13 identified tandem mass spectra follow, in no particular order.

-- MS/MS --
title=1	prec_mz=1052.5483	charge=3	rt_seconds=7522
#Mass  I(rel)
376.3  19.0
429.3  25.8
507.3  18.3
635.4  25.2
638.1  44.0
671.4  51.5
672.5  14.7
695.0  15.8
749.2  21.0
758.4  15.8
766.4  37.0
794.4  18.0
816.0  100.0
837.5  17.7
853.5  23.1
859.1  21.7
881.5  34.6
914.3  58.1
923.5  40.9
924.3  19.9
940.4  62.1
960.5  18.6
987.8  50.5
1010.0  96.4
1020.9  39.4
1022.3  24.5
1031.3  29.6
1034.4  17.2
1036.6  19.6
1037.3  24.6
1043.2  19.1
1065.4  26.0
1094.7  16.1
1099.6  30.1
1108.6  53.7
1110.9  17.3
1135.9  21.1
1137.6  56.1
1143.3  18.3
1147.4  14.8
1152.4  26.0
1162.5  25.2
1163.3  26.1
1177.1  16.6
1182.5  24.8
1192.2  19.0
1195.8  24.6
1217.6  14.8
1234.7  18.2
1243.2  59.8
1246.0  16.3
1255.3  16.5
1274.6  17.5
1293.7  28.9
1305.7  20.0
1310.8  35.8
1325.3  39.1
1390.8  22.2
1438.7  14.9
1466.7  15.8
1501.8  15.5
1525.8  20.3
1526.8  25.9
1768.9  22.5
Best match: (tmt)-AQLEPLQQHLQDSQQEISSMQMK(tmt) [0.99]
Mods: a TMT 6/10/11-plex tag on the N-terminus and a TMT 6/10/11-plex tag on K23
Intensity explained: 65%
Organism: Homo sapiens
Annotation: y1 (376.3), y2 (507.3), y3 (635.4), y4 (766.4), y5 (853.5), y6 (940.4), y8 (1182.5), y9 (1310.8), y10 (1438.7), y11 (1525.8), y13 (1768.9), y15++ (1010.0), y19++ (1243.2), b2 (429.3), b4 (671.4), b6 (881.5), b8 (1137.6), b9 (1274.6), b9++ (638.1), b11++ (758.4), b12++ (816.0), b14++ (923.5), b15++ (987.8), b17++ (1108.6), b18++ (1152.4), b19++ (1195.8), b21++ (1325.3), b22++ (1390.8), y7-NH3 (1036.6), y9-NH3 (1293.7), b16-H2O++ (1043.2), b17-H2O++ (1099.6), b18-H2O++ (1143.3), b4 iso1 (672.5)

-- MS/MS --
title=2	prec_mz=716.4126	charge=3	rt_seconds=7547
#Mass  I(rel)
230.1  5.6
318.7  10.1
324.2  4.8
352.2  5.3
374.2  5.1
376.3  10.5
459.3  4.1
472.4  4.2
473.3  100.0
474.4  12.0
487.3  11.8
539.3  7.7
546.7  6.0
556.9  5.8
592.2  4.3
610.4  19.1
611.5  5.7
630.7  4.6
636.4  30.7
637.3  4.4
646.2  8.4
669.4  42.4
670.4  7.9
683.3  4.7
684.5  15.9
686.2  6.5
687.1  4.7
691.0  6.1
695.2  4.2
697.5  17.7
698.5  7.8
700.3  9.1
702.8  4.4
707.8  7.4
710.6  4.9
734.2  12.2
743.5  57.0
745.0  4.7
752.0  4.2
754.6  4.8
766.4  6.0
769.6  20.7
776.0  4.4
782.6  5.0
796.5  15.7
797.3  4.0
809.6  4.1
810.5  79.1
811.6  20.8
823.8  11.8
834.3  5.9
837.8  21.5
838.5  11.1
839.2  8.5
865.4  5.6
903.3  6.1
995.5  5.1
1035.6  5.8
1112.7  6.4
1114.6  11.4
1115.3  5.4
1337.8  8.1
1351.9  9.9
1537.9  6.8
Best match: (tmt)-GSLPILPQGC(cam)VWHPK(tmt) [0.99]
Mods: a TMT 6/10/11-plex tag on the N-terminus, carbamidomethylation on C10 and a TMT 6/10/11-plex tag on K15
Intensity explained: 56%
Organism: Homo sapiens
Annotation: y1 (376.3), y2 (473.3), y3 (610.4), y4 (796.5), y7 (1112.7), y7++ (556.9), y9 (1337.8), y9++ (669.4), b2 (374.2), b3 (487.3), b5 (697.5), b6 (810.5), b8 (1035.6), b11 (1351.9), b12 (1537.9), b12++ (769.6), b13++ (837.8), a3 (459.3), y2 iso1 (474.4), y3 iso1 (611.5), b5 iso1 (698.5), y4 iso1 (797.3), b6 iso1 (811.6)

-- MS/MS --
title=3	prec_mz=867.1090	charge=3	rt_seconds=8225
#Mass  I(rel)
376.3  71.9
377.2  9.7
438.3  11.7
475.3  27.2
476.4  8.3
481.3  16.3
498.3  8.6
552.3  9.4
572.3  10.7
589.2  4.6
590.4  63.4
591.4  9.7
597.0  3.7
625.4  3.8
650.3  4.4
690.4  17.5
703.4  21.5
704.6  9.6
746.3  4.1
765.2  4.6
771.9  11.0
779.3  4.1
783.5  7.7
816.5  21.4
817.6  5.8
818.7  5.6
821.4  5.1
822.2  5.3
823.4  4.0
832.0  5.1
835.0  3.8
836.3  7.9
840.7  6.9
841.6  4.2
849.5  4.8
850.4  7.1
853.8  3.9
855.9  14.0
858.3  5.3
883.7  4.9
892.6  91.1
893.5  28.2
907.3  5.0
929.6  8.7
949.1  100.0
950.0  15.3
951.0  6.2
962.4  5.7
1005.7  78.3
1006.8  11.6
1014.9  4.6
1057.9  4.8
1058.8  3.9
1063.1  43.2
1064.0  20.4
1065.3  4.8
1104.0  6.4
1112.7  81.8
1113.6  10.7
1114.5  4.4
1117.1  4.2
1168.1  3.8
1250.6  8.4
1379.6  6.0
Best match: (tmt)-C(cam)EMEQQSQEYQILLDVK(tmt) [0.99]
Mods: a TMT 6/10/11-plex tag on the N-terminus, carbamidomethylation on C1 and a TMT 6/10/11-plex tag on K17
Intensity explained: 71%
Organism: Homo sapiens
Annotation: y1 (376.3), y2 (475.3), y3 (590.4), y4 (703.4), y5 (816.5), y6 (929.6), b3 (650.3), b4 (779.3), b5 (907.3), b8 (1250.6), b9 (1379.6), b9++ (690.4), b10++ (771.9), b12++ (892.6), b13++ (949.1), b14++ (1005.7), b15++ (1063.1), b16++ (1112.7), y3-H2O (572.3), y1 iso1 (377.2), y2 iso1 (476.4), y3 iso1 (591.4), y4 iso1 (704.6), y5 iso1 (817.6)

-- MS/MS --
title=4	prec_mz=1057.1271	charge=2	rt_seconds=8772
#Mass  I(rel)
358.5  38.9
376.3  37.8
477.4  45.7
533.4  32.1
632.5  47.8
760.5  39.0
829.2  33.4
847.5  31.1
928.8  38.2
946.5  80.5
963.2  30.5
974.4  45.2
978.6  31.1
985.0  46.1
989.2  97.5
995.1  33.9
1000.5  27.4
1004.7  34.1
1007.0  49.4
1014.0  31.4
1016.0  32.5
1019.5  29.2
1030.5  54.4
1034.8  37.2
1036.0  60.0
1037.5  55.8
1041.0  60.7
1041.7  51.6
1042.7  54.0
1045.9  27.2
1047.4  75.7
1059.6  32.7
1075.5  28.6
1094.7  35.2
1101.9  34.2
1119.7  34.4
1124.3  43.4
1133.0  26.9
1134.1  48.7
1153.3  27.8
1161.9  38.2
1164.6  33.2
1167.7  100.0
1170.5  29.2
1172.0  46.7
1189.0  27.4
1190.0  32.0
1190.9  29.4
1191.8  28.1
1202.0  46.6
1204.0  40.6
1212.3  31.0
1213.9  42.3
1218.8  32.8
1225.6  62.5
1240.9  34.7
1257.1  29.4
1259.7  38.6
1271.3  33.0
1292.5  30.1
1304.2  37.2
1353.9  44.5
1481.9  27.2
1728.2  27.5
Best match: (tmt)-GVFVQSVLPYFVATK(tmt) [0.99]
Mods: a TMT 6/10/11-plex tag on the N-terminus and a TMT 6/10/11-plex tag on K15
Intensity explained: 23%
Organism: Homo sapiens
Annotation: y1 (376.3), y2 (477.4), y8 (1167.7), y10 (1353.9), y11 (1481.9), y13 (1728.2), b3 (533.4), b4 (632.5), b5 (760.5), b6 (847.5), b7 (946.5), b8 (1059.6), b8-H2O (1041.7)

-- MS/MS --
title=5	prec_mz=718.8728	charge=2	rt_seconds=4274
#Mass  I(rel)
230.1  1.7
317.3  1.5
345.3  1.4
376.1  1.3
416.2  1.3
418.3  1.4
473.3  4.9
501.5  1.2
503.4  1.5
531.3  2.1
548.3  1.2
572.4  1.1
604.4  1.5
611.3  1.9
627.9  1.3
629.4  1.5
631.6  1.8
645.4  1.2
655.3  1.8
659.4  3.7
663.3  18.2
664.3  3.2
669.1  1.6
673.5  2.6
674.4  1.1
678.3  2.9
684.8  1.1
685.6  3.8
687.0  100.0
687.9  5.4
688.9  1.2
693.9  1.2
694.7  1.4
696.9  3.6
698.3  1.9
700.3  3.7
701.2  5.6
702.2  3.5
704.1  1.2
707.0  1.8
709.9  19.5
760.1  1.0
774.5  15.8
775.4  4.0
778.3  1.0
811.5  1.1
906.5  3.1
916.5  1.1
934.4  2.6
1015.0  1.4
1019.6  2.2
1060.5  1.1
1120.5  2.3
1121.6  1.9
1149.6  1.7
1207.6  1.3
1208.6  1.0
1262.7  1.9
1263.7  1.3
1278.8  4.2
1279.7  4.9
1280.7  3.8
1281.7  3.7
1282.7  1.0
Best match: (tmt)-STLQDC(cam)SQLR [0.99]
Mods: a TMT 6/10/11-plex tag on the N-terminus and carbamidomethylation on C6
Intensity explained: 26%
Organism: Homo sapiens
Annotation: y5 (663.3), y9 (1120.5), b3 (531.3), b4 (659.4), b5 (774.5), b6 (934.4), p-H2O++ (709.9), y5 iso1 (664.3), b5 iso1 (775.4), y9 iso1 (1121.6)

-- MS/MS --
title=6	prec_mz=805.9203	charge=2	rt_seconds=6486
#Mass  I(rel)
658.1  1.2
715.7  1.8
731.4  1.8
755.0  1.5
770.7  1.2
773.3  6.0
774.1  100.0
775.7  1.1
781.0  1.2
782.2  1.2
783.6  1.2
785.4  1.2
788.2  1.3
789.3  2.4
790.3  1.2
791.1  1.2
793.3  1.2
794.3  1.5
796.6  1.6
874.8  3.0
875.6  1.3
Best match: (tmt)-M(ox)C(cam)SLTFYSK(tmt) [0.90]
Mods: a TMT 6/10/11-plex tag on the N-terminus, oxidation on M1, carbamidomethylation on C2 and a TMT 6/10/11-plex tag on K9
Intensity explained: 4%
Organism: Homo sapiens
Annotation: y4 (773.3)

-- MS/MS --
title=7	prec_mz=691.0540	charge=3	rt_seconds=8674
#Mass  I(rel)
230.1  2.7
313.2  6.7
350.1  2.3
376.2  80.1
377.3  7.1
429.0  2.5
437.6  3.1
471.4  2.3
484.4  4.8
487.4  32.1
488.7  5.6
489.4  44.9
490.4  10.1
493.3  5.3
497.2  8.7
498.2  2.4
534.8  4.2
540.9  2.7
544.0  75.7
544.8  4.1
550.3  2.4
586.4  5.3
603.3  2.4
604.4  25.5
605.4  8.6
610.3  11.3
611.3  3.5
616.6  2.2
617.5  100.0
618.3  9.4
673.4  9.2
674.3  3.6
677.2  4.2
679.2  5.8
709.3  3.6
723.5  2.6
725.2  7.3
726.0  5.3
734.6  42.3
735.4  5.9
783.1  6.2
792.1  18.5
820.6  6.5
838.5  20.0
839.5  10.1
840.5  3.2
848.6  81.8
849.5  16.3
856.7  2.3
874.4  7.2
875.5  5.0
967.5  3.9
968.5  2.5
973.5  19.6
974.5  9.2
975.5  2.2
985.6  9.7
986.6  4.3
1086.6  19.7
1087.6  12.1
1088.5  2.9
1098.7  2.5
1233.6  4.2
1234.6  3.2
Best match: (tmt)-GNSDGTLVLFFSDLK(tmt) [0.99]
Mods: a TMT 6/10/11-plex tag on the N-terminus and a TMT 6/10/11-plex tag on K15
Intensity explained: 81%
Organism: Homo sapiens
Annotation: y1 (376.2), y2 (489.4), y3 (604.4), y5 (838.5), y6 (985.6), y6++ (493.3), y7 (1098.7), b4 (603.3), b7 (874.4), b8 (973.5), b8++ (487.4), b9 (1086.6), b9++ (544.0), b10 (1233.6), b10++ (617.5), b12++ (734.6), b13++ (792.1), b14++ (848.6), y4-H2O (673.4), y6-H2O (967.5), b9-H2O++ (534.8), y1 iso1 (377.3), y2 iso1 (490.4), y3 iso1 (605.4), y4-H2O iso1 (674.3), y5 iso1 (839.5), b7 iso1 (875.5), b8 iso1 (974.5), y6 iso1 (986.6), b9 iso1 (1087.6), b10 iso1 (1234.6)

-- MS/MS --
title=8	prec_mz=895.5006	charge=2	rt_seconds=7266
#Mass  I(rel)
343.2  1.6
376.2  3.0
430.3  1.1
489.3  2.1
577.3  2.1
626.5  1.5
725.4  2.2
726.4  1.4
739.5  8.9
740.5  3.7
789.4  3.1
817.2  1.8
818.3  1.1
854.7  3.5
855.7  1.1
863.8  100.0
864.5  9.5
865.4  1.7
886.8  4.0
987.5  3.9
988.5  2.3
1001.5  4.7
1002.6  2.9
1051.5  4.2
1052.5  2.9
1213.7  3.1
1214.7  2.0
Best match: (tmt)-ISM(ox)PDFDLHLK(tmt) [0.99]
Mods: a TMT 6/10/11-plex tag on the N-terminus, oxidation on M3 and a TMT 6/10/11-plex tag on K11
Intensity explained: 25%
Organism: Homo sapiens
Annotation: y1 (376.2), y2 (489.3), y3 (626.5), y4 (739.5), y6 (1001.5), y8 (1213.7), b2 (430.3), b3 (577.3), b5 (789.4), b7 (1051.5), y4 iso1 (740.5), y6 iso1 (1002.6), b7 iso1 (1052.5), y8 iso1 (1214.7)

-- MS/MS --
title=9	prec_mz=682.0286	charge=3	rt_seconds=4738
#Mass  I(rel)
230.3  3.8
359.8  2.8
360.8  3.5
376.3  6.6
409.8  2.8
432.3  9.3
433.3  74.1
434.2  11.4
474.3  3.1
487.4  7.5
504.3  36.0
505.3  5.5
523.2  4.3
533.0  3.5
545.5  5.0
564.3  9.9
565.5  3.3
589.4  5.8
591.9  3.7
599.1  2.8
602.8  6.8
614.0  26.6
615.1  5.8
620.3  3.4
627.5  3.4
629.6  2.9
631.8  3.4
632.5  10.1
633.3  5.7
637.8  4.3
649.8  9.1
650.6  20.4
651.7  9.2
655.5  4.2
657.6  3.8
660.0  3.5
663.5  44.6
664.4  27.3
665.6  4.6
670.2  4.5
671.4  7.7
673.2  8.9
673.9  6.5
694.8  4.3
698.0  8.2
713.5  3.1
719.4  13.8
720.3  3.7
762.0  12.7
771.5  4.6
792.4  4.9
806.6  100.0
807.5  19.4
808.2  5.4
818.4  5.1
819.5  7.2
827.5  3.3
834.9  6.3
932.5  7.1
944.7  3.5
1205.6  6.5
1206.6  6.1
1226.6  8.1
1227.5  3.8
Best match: (tmt)-QEPENDQGVVSQAGK(tmt) [0.99]
Mods: a TMT 6/10/11-plex tag on the N-terminus and a TMT 6/10/11-plex tag on K15
Intensity explained: 58%
Organism: Homo sapiens
Annotation: y1 (376.3), y2 (433.3), y3 (504.3), y4 (632.5), y5 (719.4), y6 (818.4), y6++ (409.8), b4 (713.5), b5 (827.5), b8++ (564.3), b9 (1226.6), b9++ (614.0), b10++ (663.5), b13++ (806.6), b11-H2O++ (698.0), b12-H2O++ (762.0), y2 iso1 (434.2), y3 iso1 (505.3), y5 iso1 (720.3), b9 iso1 (1227.5)

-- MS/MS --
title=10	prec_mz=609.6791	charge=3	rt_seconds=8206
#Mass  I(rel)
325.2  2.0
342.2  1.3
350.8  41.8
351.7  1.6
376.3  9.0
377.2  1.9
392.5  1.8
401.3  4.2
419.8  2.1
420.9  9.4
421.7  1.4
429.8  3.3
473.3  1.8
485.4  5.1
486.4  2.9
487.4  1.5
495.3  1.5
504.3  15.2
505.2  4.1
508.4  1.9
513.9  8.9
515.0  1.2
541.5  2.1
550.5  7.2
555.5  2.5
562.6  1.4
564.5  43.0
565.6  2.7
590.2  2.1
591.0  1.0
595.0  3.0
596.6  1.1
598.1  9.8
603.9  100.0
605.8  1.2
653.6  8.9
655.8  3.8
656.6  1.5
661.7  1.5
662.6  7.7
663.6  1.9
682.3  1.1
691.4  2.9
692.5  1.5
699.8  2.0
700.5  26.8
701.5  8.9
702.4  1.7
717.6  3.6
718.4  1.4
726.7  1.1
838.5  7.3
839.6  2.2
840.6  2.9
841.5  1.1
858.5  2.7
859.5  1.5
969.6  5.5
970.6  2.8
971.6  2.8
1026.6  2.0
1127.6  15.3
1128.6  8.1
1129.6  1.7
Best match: (tmt)-NIYAFMGTPVQK(tmt) [0.99]
Mods: a TMT 6/10/11-plex tag on the N-terminus and a TMT 6/10/11-plex tag on K12
Intensity explained: 60%
Organism: Homo sapiens
Annotation: y1 (376.3), y2 (504.3), y4 (700.5), y4++ (350.8), y5++ (401.3), y6 (858.5), y6++ (429.8), b4 (691.4), b5 (838.5), b6 (969.6), b6++ (485.4), b7 (1026.6), b7++ (513.9), b8 (1127.6), b8++ (564.5), b10++ (662.6), y6-H2O (840.6), y6-H2O++ (420.9), y7-H2O (971.6), b8-H2O++ (555.5), b10-H2O++ (653.6), y1 iso1 (377.2), y2 iso1 (505.2), b4 iso1 (692.5), y4 iso1 (701.5), b5 iso1 (839.6), y6-H2O iso1 (841.5), y6 iso1 (859.5), b6 iso1 (970.6), b8 iso1 (1128.6)

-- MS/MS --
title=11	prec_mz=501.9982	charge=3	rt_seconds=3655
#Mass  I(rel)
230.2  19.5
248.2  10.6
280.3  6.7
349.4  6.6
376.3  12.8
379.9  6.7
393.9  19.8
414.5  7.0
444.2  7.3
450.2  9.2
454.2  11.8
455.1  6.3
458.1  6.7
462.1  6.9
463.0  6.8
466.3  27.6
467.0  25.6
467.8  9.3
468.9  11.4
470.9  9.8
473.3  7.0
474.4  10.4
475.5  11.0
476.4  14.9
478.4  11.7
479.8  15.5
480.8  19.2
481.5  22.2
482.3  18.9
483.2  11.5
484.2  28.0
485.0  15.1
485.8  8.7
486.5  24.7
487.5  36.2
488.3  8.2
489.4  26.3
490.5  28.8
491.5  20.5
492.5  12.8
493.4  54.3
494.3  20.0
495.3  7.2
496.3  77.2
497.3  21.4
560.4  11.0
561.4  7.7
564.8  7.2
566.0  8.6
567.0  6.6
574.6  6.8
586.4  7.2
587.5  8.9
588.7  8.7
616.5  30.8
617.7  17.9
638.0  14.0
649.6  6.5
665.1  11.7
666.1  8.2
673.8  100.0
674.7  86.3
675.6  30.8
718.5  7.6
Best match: (tmt)-K(tmt)AQTQLK(tmt) [0.90]
Mods: a TMT 6/10/11-plex tag on the N-terminus, a TMT 6/10/11-plex tag on K1 and a TMT 6/10/11-plex tag on K7
Intensity explained: 15%
Organism: Homo sapiens
Annotation: y1 (376.3), y2 (489.4), y4 (718.5), b1 (587.5), b3++ (393.9), b4++ (444.2), b6++ (564.8), p-H2O+++ (496.3)

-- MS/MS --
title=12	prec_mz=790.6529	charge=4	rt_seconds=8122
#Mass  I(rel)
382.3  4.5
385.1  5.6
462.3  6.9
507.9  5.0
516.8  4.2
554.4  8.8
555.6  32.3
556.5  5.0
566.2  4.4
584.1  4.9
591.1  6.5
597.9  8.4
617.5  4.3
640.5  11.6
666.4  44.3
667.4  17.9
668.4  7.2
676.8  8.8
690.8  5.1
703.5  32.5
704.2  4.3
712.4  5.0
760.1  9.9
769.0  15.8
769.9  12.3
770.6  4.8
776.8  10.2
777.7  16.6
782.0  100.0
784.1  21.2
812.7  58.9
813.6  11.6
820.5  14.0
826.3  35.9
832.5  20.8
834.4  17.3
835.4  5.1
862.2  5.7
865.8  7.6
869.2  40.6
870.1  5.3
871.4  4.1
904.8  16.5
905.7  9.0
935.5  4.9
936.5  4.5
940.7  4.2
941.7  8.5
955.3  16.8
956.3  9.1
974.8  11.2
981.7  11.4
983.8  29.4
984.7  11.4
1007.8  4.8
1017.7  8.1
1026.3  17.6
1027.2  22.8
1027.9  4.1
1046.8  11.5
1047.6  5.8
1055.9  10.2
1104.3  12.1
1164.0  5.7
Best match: (tmt)-YDSAPATDGSGTALGWTVAWK(tmt)NNYR [0.99]
Mods: a TMT 6/10/11-plex tag on the N-terminus and a TMT 6/10/11-plex tag on K21
Intensity explained: 52%
Organism: Streptomyces avidinii
Annotation: y4 (566.2), y5++ (462.3), y6++ (555.6), y8++ (640.5), y10++ (784.1), y11++ (812.7), y12++ (869.2), y13++ (904.8), y14++ (955.3), y15++ (983.8), y16++ (1027.2), y17++ (1055.9), b4 (666.4), b6 (834.4), b7 (935.5), b12++ (676.8), b13++ (712.4), b14++ (769.0), b19++ (1026.3), b13-H2O++ (703.5), b14-H2O++ (760.1), b18-H2O++ (981.7), b4 iso1 (667.4), b6 iso1 (835.4)

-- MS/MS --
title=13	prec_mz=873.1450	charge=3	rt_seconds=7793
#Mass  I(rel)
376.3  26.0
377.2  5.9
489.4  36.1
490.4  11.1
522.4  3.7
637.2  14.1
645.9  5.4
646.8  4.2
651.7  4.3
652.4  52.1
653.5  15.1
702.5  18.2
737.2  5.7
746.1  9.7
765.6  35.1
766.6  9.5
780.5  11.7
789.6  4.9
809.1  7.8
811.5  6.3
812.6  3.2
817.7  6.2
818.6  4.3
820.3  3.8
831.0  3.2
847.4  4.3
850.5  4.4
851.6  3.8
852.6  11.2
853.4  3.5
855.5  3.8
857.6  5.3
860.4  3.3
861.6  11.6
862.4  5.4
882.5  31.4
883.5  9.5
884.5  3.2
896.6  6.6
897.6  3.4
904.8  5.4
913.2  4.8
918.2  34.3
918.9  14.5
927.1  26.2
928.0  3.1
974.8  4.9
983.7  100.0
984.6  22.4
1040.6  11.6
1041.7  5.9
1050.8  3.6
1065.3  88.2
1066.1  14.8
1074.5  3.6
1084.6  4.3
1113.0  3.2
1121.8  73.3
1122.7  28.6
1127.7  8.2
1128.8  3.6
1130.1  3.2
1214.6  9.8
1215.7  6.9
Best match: (tmt)-HC(cam)GNIAPPTIISSGSMLYIK(tmt) [0.99]
Mods: a TMT 6/10/11-plex tag on the N-terminus, carbamidomethylation on C2 and a TMT 6/10/11-plex tag on K20
Intensity explained: 75%
Organism: Homo sapiens
Annotation: y1 (376.3), y2 (489.4), y3 (652.4), y4 (765.6), y5 (896.6), y7 (1040.6), y8 (1127.7), y9 (1214.6), b5 (811.5), b6 (882.5), b10++ (645.9), b11++ (702.5), b12++ (746.1), b13++ (789.6), b15++ (861.6), b16++ (927.1), b18++ (1065.3), b19++ (1121.8), b13-H2O++ (780.5), b15-H2O++ (852.6), b16-H2O++ (918.2), y6 or b17++ (983.7), y1 iso1 (377.2), y3 iso1 (653.5), y4 iso1 (766.6), b5 iso1 (812.6), b6 iso1 (883.5), y5 iso1 (897.6), y7 iso1 (1041.7), y8 iso1 (1128.8), y9 iso1 (1215.7)

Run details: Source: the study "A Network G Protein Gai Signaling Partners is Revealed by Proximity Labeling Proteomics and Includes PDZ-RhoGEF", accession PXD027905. Source species: Homo sapiens. The protease used was trypsin. Instrument used: Orbitrap Fusion. Fragmentation used: CID. The fragment scans are low resolution (about ±0.5 m/z).